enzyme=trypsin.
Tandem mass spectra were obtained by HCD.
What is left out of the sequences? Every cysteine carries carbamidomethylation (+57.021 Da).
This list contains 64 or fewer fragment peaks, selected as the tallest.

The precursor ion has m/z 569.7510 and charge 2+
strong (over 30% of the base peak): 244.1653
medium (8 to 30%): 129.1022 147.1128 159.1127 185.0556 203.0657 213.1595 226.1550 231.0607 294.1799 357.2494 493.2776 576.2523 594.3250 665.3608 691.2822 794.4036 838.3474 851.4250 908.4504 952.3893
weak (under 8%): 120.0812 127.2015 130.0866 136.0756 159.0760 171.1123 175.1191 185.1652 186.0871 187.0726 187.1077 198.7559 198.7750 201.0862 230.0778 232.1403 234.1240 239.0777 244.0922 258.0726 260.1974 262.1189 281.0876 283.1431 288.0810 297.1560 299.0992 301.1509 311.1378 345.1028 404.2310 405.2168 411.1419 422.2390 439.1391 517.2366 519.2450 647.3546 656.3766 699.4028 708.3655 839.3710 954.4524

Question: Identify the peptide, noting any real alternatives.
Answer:
- DDGGEATAQFK - 90%

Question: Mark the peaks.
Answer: immonium F = 120.08 | y1-18 = 129.10 | y1-17 = 130.09 | y1 = 147.11 | a2 = 203.07 | internal DGG = 230.08 | b2 = 231.06 | internal GGE = 244.09 | b3 = 288.08 | y2 = 294.18 | internal TAQ = 301.15 | b4 = 345.10 | y3-18 = 404.23 | y3-17 = 405.22 | y3 = 422.24 | y4 = 493.28 | y5 = 594.33 | y6-18 = 647.35 | y6 = 665.36 | y7 = 794.40 | y8 = 851.43 | y9 = 908.45

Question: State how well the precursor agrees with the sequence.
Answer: Theoretical m/z 569.7542; mass error -5.6 ppm.

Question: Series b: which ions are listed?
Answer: b2, b3 and b4.

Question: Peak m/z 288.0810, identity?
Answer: The ion at m/z 288.0810 is b3, corresponding to the first 3 residues (DDG), charge 1+.